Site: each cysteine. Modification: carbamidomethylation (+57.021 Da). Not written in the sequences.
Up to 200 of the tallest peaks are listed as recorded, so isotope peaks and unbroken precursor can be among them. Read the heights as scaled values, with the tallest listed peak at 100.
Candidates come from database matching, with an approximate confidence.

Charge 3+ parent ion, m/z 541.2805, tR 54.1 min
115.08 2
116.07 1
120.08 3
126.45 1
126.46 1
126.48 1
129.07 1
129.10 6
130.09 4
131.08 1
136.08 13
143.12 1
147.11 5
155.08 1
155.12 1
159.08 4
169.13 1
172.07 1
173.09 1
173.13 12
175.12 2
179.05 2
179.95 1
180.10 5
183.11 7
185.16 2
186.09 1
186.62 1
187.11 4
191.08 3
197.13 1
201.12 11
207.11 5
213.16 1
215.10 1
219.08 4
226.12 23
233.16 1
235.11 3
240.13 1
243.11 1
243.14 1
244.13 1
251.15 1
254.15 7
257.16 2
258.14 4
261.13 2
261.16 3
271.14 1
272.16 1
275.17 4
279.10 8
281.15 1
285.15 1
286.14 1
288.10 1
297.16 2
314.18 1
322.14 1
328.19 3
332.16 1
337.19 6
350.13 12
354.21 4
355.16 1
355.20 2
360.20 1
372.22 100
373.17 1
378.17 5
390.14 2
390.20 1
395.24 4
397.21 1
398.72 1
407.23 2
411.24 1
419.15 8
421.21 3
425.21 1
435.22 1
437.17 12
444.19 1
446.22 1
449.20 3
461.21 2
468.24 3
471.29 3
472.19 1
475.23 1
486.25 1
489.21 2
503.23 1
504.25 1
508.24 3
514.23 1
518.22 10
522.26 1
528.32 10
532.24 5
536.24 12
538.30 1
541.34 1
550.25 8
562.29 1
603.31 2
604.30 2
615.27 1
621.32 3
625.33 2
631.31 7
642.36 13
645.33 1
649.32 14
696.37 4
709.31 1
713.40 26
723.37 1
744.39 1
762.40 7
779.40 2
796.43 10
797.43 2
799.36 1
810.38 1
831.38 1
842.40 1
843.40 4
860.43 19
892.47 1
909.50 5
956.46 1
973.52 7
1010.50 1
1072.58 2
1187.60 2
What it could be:
1. ISAYDVIM[Oxidation]ANGVPQK 0.99
Elemental formula: C71H116N18O23S
Calculated mass: 1620.8181 Da
Error: +0.9 ppm
Bonds covered: 13 of 14
From protein: Phosphoribosylaminoimidazole-succinocarboxamide synthase (SMACR_02892, A0A8S8ZIL8)
Protein positions: 41-55
Organism: Sordaria macrospora
Precursor neutral mass: 1620.820 Da
Fragment ions: 129.10 is y(1)-H2O | 130.09 is y(1)-NH3 | 131.08 is internal-SA-CO | 136.08 is Imm-Y | 147.11 is y(1) | 159.08 is internal-SA | 169.13 is internal-VP-CO | 172.07 is internal-NG | 173.13 is a(2) | 183.11 is b(2)-H2O | 185.16 is internal-VI-CO | 186.09 is internal-AN | 186.62 is y(3)++ | 187.11 is internal-DV-CO | 191.08 is internal-M[Oxidation]A-CO | 197.13 is internal-VP | 201.12 is b(2) | 207.11 is internal-AY-CO | 213.16 is internal-VI | 215.10 is internal-DV | 219.08 is internal-M[Oxidation]A | 226.12 is internal-PQ | 235.11 is internal-AY | 243.11 is internal-ANG | 254.15 is b(3)-H2O | 257.16 is y(2)-H2O | 258.14 is y(2)-NH3 | 261.13 is internal-IM[Oxidation] | 271.14 is internal-NGV | 272.16 is b(3) | 275.17 is y(2) | 279.10 is internal-YD | 322.14 is internal-SAY | 328.19 is internal-DVI | 332.16 is internal-IM[Oxidation]A | 350.13 is internal-AYD | 354.21 is y(3)-H2O | 355.20 is y(3)-NH3 | 360.20 is internal-VIM[Oxidation] | 372.22 is y(3) | 378.17 is internal-YDV | 390.14 is internal-M[Oxidation]ANG | 407.23 is a(4) | 435.22 is b(4) | 437.17 is internal-SAYD | 449.20 is internal-AYDV | 471.29 is y(4) | 522.26 is a(5) | 528.32 is y(5) | 532.24 is b(5)-H2O | 550.25 is b(5) | 621.32 is a(6) | 625.33 is y(6)-NH3 | 631.31 is b(6)-H2O | 642.36 is y(6) | 649.32 is b(6) | 696.37 is y(7)-NH3 | 713.40 is y(7) | 744.39 is b(7)-H2O | 762.40 is b(7) | 796.43 is y(8)-CH4SO | 843.40 is y(8)-NH3 | 860.43 is y(8) | 973.52 is y(9) | 1072.58 is y(10) | 1187.60 is y(11)

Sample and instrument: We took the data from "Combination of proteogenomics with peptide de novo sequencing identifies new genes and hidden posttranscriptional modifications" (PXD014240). The sample was obtained from Sordaria macrospora. Sample details: strain: R19027 (wild type); genotype: wild type; genome: PRJNA391581; material: mycelium; time: 7 days; medium: BMM liquid medium; method: trypsin digestion, pH 8. Digestion of the proteins employed trypsin.